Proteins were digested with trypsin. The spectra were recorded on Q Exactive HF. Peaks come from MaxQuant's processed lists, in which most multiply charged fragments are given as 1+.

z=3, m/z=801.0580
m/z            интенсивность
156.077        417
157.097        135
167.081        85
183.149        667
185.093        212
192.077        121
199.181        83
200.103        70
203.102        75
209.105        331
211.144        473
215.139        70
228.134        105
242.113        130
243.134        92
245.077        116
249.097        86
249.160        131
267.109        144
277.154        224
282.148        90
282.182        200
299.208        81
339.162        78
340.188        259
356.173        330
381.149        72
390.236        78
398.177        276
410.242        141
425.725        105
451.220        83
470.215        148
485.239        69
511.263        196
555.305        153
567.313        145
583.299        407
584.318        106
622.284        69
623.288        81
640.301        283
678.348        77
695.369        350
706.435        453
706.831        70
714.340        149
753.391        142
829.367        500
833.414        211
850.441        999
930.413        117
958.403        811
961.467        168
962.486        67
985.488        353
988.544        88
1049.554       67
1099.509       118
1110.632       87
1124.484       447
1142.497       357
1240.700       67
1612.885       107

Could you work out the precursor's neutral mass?
Take the m/z, subtract 1.00728, multiply what remains by 3, and you get 2400.152 Da.

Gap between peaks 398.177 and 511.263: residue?
The gap is 113.086, which matches leucine or isoleucine (L/I), residue mass 113.084.

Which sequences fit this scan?
#1 AHFGGIMDEPSPLAQPLELNQH, probability 0.99

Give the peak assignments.
y1 156.077; int. PS-CO 157.097; int. PS-H2O 167.081; int. PL-CO 183.149; int. PS 185.093; int. AQ 200.103; b2 209.105; int. PL 211.144; int. LE-CO 215.139; int. LN 228.134; int. LE 243.134; int. DE 245.077; y2-NH3 267.109; int. PLA 282.182; int. PLE 340.188; b3 356.173; y3-NH3 381.149; y3 398.177; int. PLAQ 410.242; y7²⁺ 425.725; b5 470.215; int. ELNQ 485.239; y4 511.263; a6 555.305; int. PLELN 567.313; b6 583.299; y5 640.301; int. PLELNQ 695.369; b7 714.340; y6 753.391; b8 829.367; y7-NH3 833.414; y7 850.441; a9 930.413; b9 958.403; y8-NH3 961.467; b11-H2O 1124.484; b11 1142.497

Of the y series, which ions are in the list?
y1, y3, y4, y5, y6 and y7.

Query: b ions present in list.
b2, b3, b5, b6, b7, b8, b9 and b11.